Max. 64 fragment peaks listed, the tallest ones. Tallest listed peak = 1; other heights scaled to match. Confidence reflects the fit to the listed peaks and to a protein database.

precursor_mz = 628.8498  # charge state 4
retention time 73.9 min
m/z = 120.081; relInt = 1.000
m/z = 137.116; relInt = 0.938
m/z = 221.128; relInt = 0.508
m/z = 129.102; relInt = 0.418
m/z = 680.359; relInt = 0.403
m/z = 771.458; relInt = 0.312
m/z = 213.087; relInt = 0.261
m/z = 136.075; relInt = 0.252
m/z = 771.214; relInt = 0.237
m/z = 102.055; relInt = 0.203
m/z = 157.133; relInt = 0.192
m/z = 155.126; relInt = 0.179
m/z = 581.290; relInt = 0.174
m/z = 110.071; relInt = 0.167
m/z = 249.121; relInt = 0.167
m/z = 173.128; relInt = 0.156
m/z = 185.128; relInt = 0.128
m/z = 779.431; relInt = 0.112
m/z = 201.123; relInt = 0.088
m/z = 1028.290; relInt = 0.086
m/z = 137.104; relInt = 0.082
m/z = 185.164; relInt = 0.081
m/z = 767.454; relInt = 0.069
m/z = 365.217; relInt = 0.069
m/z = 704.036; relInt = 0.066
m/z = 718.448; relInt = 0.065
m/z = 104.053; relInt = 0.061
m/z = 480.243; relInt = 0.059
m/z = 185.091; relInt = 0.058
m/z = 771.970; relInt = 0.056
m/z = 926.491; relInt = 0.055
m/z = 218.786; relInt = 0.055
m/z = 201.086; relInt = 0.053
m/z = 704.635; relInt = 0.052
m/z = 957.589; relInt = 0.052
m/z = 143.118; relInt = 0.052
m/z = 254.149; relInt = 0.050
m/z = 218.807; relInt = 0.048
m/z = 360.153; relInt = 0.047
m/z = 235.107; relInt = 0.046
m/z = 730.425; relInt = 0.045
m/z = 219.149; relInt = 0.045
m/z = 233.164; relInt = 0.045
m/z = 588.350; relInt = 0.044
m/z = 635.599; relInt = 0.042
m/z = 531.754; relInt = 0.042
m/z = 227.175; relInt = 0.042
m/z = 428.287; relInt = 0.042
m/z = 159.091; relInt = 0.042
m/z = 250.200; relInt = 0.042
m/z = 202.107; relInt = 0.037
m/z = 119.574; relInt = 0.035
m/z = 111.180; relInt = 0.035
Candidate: KISFKSLVASLAEPDFVVTDFAK
Certainty: fairly high
Lower-ranked matches: nothing close
Modified residues: none
Formula: C118H186N26O34
Theoretical neutral mass: 2511.3625 Da
Precursor error: +3.0 ppm
Intensity explained: 35%
Protein match: Ubiquitin-like modifier-activating enzyme 1 (UBA1, P22314)
Precursor neutral mass: 2511.370 Da
Order not fixed by the main ion series: K1-D15, F21-K23
Labelled peaks:
365.22 y(3)
480.24 y(4)
581.29 y(5)
680.36 y(6)
779.43 y(7)
926.49 y(8)
129.10 y(1)-H2O
201.12 y(2)-NH3
360.15 int. PDF
428.29 int. KSLV
102.06 imm E
120.08 imm F

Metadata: In terms of species, the sample is from Homo sapiens. Experimental condition: material: cell lysate; method: SILAC, Q Exactive; silac pair: MCF-10A vs MCF-7. Enzyme used for proteolysis: trypsin. How were the ions fragmented? By HCD.